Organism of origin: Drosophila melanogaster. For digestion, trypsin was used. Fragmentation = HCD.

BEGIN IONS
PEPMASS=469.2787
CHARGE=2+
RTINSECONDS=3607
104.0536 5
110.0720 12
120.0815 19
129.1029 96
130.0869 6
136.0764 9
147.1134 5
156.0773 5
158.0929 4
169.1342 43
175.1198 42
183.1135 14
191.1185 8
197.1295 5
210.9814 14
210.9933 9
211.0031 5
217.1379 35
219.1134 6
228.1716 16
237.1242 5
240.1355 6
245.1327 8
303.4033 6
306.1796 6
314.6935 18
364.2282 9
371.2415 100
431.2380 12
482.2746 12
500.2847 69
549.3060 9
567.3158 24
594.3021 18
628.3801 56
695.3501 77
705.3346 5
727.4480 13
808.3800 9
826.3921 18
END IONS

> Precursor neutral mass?
M = (m/z − 1.00728) × 2 = 936.543 Da.

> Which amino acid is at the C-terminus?
R, arginine.

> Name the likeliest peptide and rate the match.
(pyro)-QVVKEPVR - firm, 99%

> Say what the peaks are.
y1-17	158.0929
internal PV-28	169.1342
y1	175.1198
a2	183.1135
internal PV	197.1295
internal VK	228.1716
y5-17^2	306.1796
y5^2	314.6935
y6^2	364.2282
y3	371.2415
y4-18	482.2746
y4	500.2847
b5-18	549.3060
b5	567.3158
y5	628.3801
y6	727.4480
Probable co-eluting peptide: LMTYNAAR [z=2] - b2 245.1327, y4 431.2380, y5 594.3021, y6 695.3501, y7 826.3921